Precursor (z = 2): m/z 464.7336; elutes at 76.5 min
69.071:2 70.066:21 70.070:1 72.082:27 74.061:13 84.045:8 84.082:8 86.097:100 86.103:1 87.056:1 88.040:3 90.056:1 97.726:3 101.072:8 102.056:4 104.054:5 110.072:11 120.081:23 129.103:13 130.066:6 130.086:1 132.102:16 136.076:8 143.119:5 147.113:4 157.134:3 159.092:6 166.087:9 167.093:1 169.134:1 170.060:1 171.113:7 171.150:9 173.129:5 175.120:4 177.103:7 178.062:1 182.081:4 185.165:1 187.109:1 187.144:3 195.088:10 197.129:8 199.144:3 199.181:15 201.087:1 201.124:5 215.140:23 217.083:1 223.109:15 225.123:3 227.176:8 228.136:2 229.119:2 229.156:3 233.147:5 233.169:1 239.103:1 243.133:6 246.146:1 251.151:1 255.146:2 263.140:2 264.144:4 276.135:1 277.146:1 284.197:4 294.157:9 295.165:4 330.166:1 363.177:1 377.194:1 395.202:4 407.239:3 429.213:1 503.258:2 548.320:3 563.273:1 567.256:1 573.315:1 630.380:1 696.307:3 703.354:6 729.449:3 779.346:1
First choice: GHVTWDTL
Match confidence: 0.95
Formula: C42H61N11O13 | Theoretical neutral mass: 927.4450 Da | Error: +8.2 ppm | Precursor neutral mass: 927.453 Da | Specificity: one end was not made by the enzyme
What each peak is: 132.102 y1 | 233.147 y2 | 195.088 b2 | 294.157 b3 | 395.202 b4 | 696.307 b6 | 215.140 y2-H2O | 330.166 y3-H2O | 377.194 b4-H2O | 563.273 b5-H2O | 779.346 b7-H2O | 167.093 a2 | 173.129 internal-VT-CO | 201.124 internal-VT | 217.083 internal-DT | 72.082 imm. V | 74.061 imm. T | 86.097 imm. L/I | 88.040 imm. D | 110.072 imm. H | 159.092 imm. W

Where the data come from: The origin of the sample is Nematostella vectensis. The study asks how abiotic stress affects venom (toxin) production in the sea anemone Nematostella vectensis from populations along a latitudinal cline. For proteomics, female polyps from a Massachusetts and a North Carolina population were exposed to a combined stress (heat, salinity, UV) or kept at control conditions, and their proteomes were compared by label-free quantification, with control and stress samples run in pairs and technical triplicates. Experimental condition: material: whole polyps (3 females pooled); strain: North Carolina population; treatment: control (20 °C, normal conditions). The digesting enzyme was trypsin. MS/MS on Q Exactive, fragmentation by HCD.